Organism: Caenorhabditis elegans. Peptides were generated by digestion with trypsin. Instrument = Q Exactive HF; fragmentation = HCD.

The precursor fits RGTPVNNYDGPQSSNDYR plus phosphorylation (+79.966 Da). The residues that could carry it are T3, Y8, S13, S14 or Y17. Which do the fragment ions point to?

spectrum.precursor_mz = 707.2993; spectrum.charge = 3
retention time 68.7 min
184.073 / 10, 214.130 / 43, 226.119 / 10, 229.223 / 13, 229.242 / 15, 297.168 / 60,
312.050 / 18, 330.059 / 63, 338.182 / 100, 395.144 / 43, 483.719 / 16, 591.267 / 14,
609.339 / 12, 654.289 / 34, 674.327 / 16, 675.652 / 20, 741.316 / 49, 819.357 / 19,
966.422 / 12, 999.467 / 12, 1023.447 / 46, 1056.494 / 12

Supporting ion data: b3 at 395.144, b5 at 591.267 and b7 at 819.357. Fit: T3, not Y8. Localization to T3 is in line with b3 at 395.144, y6 at 741.316 and y9 at 1023.447; localization to S13 is not. The modification must be on T3, not on S14, to fit b3 at 395.144, y6 at 741.316 and y9 at 1023.447. The modified site is T3, giving RGT[Phospho]PVNNYDGPQSSNDYR.

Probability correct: 0.99
Ion assignments: {"338.182": "y2", "654.289": "y5", "741.316": "y6", "966.422": "y8", "483.719": "y8++", "1023.447": "y9", "214.130": "b2", "395.144": "b3", "591.267": "b5", "819.357": "b7", "297.168": "b3-H3PO4", "999.467": "b9-H3PO4", "1056.494": "b10-H3PO4", "226.119": "int. PQ"}